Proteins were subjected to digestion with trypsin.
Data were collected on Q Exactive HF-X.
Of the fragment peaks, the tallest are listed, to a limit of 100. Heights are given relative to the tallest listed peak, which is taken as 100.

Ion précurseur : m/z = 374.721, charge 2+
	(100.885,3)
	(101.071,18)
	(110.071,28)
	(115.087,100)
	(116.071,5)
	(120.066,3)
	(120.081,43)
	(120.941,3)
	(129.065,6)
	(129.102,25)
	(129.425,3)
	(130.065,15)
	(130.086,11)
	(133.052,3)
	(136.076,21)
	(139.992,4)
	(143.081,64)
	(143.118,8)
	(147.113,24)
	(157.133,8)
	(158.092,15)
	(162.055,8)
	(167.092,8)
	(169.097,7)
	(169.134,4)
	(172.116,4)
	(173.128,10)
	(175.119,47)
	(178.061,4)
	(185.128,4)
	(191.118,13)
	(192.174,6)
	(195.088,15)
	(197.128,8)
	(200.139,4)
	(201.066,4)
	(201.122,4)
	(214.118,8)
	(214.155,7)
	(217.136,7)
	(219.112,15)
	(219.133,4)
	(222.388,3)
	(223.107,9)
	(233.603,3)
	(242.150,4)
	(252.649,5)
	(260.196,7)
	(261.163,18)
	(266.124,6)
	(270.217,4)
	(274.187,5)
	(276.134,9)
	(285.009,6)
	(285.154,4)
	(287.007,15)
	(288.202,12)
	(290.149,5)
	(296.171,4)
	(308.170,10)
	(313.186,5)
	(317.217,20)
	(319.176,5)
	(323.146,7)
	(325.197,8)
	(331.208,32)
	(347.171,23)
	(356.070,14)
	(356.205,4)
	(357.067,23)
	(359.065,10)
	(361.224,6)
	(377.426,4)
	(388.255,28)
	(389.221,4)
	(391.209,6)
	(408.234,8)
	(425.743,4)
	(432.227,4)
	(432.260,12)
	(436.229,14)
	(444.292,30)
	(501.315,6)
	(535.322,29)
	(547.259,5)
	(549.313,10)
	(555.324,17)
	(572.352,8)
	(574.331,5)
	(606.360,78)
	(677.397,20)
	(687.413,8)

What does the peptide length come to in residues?
Length: 8 residues.

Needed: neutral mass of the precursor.
Evaluating 2 × (m/z − 1.00728) gives 747.427 Da.

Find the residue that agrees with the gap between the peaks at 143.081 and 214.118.
The gap comes to 71.037. The residue that fits is alanine (A), residue mass 71.037.

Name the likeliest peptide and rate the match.
AAAFAGIK
Confidence: 99%

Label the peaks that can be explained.
115.09: a2, 120.08: F immonium, 129.10: y1-H2O, 130.09: y1-NH3, 143.08: b2, 147.11: y1, 214.12: b3, 242.15: internal-AGI, 260.20: y2, 276.13: internal-FAG, 290.15: internal-AAF, 317.22: y3, 347.17: internal-AFAG, 388.26: y4, 432.23: b5, 535.32: y5, 606.36: y6, 677.40: y7

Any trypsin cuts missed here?
Zero.

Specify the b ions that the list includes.
b2, b3 and b5.

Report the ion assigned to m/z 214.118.
Ion: b3. m/z: 214.118. Corresponds to the first 3 residues (AAA), charge 1+.

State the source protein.
Putative coenzyme F420-dependent oxidoreductase Rv3520c (Rv3520c, O53565, Mycobacterium tuberculosis), residues 241 to 248.